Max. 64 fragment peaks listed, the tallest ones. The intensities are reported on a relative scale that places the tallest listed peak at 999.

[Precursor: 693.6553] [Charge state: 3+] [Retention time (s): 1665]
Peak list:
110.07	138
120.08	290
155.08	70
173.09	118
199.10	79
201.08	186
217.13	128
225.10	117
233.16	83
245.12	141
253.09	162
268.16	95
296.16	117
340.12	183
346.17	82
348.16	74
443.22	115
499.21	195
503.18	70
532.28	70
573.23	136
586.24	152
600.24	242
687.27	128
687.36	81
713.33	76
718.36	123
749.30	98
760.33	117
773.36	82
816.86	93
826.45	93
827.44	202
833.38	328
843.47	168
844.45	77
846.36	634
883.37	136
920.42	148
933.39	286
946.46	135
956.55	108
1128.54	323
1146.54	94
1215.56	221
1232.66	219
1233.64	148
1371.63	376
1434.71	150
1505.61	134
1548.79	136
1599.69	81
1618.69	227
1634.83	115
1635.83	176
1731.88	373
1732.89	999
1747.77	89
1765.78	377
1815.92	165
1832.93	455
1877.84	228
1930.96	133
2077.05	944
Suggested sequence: EAIFLRDWDSPYSHDLD (prob. 0.99)
PTMs: none; Explained intensity: 39%; Backbone bonds with an ion: 9 of 16; Species: Homo sapiens
Explained peaks: 499.21 y4; 586.24 y5; 749.30 y6; 846.36 y7; 933.39 y8; 1505.61 y12; 1618.69 y13; 1765.78 y14; 883.37 y14++; 201.08 b2; 1146.54 b9; 1747.77 y14-H2O; 296.16 b3-H2O; 443.22 b4-H2O; 827.44 b7-H2O; 1128.54 b9-H2O; 1215.56 b10-H2O; 173.09 a2; 340.12 int SHD; 503.18 int YSHD; 532.28 int FLRD; 573.23 int RDWD; 600.24 int PYSHD; 110.07 H immonium; 120.08 F immonium

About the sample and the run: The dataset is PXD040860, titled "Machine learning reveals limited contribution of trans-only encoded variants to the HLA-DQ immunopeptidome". This sample is of Homo sapiens origin. The sample: run type: fraction series; strain: IHW09061; material: HLA-homozygous B lymphoblastoid cells; medium: RPMI with 15% fetal bovine serum and sodium pyruvate; extract: HLA-DQ-bound peptides (SPVL3 antibody affinity eluate); fraction: RP-HPLC fraction 24. Was there a digestion step? No, the peptides were measured without protease treatment. Instrument | TripleTOF 5600.